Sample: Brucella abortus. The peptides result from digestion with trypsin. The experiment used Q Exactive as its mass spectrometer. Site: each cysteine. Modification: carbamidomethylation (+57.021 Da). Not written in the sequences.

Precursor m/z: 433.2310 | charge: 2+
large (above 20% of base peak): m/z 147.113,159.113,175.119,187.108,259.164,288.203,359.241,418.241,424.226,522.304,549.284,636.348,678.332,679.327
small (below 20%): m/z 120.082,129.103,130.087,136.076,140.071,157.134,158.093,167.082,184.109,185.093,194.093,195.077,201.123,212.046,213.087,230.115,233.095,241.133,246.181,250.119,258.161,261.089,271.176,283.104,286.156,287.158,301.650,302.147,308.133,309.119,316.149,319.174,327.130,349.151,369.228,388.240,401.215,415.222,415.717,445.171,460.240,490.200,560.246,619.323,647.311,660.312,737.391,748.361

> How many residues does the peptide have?
The peptide is 7 residues long.

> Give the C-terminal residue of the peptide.
Arginine, i.e. R.

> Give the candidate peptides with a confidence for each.
QTNYAIR
Conf.: firm, 99%

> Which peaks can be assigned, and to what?
immonium Y (136.08), y1-17 (158.09), y1 (175.12), b2-17 (213.09), b2 (230.12), y2-17 (271.18), y2 (288.20), b3-17 (327.13), int. NYA (349.15), y3 (359.24), p-18^2 (424.23), y4 (522.30), b5-18 (560.25), y5-17 (619.32), y5 (636.35), y6 (737.39)
Likely also present: SVEMVGSR, 2+, precursor 432.72. Ions: b2 (187.11), b3 (316.15), y3 (319.17), y4 (418.24), y5 (549.28)